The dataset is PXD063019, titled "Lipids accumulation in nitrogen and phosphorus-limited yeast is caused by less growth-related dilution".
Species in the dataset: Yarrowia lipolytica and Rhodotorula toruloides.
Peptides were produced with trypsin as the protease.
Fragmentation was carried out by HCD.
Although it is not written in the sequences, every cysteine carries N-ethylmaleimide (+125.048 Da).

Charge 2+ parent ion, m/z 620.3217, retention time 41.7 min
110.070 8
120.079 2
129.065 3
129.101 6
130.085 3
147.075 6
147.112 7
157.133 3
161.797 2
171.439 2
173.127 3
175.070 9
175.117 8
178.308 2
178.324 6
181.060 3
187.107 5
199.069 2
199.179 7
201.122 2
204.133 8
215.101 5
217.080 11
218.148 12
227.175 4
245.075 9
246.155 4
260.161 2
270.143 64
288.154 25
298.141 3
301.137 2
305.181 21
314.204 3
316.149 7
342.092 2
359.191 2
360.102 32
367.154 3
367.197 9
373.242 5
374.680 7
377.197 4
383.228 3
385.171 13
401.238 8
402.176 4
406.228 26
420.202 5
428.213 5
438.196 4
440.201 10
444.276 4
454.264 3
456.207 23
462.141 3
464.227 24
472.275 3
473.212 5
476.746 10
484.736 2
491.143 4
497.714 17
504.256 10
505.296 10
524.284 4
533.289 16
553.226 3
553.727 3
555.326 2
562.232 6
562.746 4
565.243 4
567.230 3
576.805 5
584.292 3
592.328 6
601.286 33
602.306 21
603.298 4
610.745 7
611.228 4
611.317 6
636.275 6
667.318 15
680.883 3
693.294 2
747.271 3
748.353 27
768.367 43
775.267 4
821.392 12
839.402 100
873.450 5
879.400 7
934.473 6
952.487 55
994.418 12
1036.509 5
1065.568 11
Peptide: SSLLATYHYGK
Confidence in the match: almost certain, 99%
Monoisotopic mass: 1238.6295 Da
Precursor error: -0.6 ppm
Bonds covered: 10 of 10
Peak assignments: 839.40 -> y7, 270.14 -> b3-H2O, 952.49 -> y8, 768.37 -> y6, 288.15 -> b3, 533.29 -> y9 2+, 667.32 -> y5, 821.39 -> y7-H2O, 1065.57 -> y9, 504.26 -> y4, 476.75 -> y8 2+, 175.07 -> b2, 367.20 -> y3, 204.13 -> y2, 110.07 -> immonium H, 401.24 -> b4, 147.11 -> y1, 199.18 -> internal LL-CO, 129.10 -> y1-H2O, 934.47 -> y8-H2O, 611.32 -> precursor-H2O 2+, 147.08 -> a2, 420.20 -> y7 2+, 473.21 -> internal ATYH, 187.11 -> y2-NH3, 873.45 -> b8, 1036.51 -> b9, 373.24 -> a4, 576.81 -> y10 2+, 524.28 -> y9-H2O 2+, 565.24 -> internal TYHY, 402.18 -> internal TYH, 227.18 -> internal LL, 383.23 -> b4-H2O, 173.13 -> internal SL-CO, 130.09 -> y1-NH3, 472.28 -> b5, 454.26 -> b5-H2O, 314.20 -> internal SLL, 201.12 -> internal SL, 260.16 -> a3